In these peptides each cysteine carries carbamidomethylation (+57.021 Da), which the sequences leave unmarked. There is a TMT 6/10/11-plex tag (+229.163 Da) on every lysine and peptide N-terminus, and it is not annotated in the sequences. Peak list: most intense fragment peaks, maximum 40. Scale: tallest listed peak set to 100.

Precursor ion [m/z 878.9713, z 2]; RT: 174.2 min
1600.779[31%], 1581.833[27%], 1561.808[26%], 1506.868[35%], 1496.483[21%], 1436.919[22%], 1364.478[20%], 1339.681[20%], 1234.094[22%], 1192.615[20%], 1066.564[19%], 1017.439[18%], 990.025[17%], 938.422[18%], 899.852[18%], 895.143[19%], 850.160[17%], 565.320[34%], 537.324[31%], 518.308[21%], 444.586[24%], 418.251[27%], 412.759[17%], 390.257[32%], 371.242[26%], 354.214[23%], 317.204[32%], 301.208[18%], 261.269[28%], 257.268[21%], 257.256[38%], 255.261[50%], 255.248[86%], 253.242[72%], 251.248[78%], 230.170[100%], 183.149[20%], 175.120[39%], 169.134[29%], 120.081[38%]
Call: STFPIMGFEFPVR
P(correct): 99%
Modified residues: only the fixed ones | Molecular formula: C81[13C]4H126N17[15N]O20S | Monoisotopic mass: 1755.9221 Da | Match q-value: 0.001 | Protein match: WD repeat and FYVE domain containing 1 (A0A3Q2CFR4) | Protein positions: 170-182 | Order not fixed by the main ion series: P4-E9, P11-V12
Annotation: 120.081 imm. F; 175.120 y1; 230.170 intact tag; 317.204 b1; 354.214 y3-NH3; 371.242 y3; 390.257 a2; 418.251 b2; 518.308 y4; 537.324 a3; 565.320 b3; 1192.615 y10; 1339.681 y11

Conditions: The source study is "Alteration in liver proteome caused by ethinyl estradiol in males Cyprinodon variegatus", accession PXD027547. The material is from Cyprinodon variegatus. Experimental condition: run type: fraction series; material: liver; sex: male; TMT mix: 5 ethinyl estradiol 100 ng/L pools and 5 solvent control (DMSO) pools; time: 7 days exposure. Digested with trypsin. The experiment used LTQ Orbitrap Elite as its mass spectrometer.